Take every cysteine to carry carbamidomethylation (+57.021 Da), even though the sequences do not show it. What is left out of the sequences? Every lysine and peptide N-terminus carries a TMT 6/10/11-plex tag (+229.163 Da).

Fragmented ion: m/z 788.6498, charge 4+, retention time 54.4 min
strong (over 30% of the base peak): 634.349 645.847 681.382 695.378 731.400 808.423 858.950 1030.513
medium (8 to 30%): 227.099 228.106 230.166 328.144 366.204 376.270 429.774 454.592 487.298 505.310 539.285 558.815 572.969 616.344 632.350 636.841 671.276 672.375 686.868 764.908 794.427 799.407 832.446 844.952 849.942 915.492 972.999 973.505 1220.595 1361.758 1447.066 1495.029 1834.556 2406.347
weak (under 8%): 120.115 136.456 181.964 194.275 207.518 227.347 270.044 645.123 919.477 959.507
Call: KRDEESSVPETIDDLM[Oxidation]TPEEK
Conf.: firm
Modifications: oxidation on M16
Elemental formula: C125[13C]12H226N29[15N]3O49S
Monoisotopic mass: 3150.6211 Da
Error: -16.2 ppm
Intensity explained: 71%
Bond coverage: 14 of 20
Source protein: Intermembrane lipid transfer protein VPS13C (Vps13c, Q8BX70)
Position in protein: 484-504
Organism: Mus musculus
Neutral mass: 3150.570 Da
Order not fixed by the main ion series: K1-D3, P9-E10, L15-M16
Fragment ions: 731.400 [y4+], 1030.513 [b14++], 695.378 [b8++], 634.349 [y3+], 808.423 [b10++], 645.847 [b7++], 858.950 [b11++], 366.204 [y4++], 832.446 [y5+], 849.942 [b11-H2O++], 505.310 [y2+], 636.841 [b7-H2O++], 973.505 [b13++ iso1], 671.276 [int. PETIDD], 227.099 [int. PE], 376.270 [y1+], 915.492 [b12++], 572.969 [b11+++], 230.166 [tag ion], 686.868 [b8-NH3++], 558.815 [b5++], 539.285 [b10+++], 328.144 [int. PET], 616.344 [y3-H2O+], 429.774 [b3++], 972.999 [b13++], 487.298 [y2-H2O+]

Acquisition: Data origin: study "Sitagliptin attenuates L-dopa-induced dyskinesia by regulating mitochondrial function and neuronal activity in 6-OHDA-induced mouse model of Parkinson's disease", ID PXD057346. Species: Mus musculus. Recorded for this sample: run type: fraction series; material: striatum; mixed conditions: vehicle + L-dopa and sitagliptin + L-dopa; fraction: fraction 05. Digestion protease: trypsin. Precursors were fragmented using HCD; instrument: Orbitrap Exploris 240.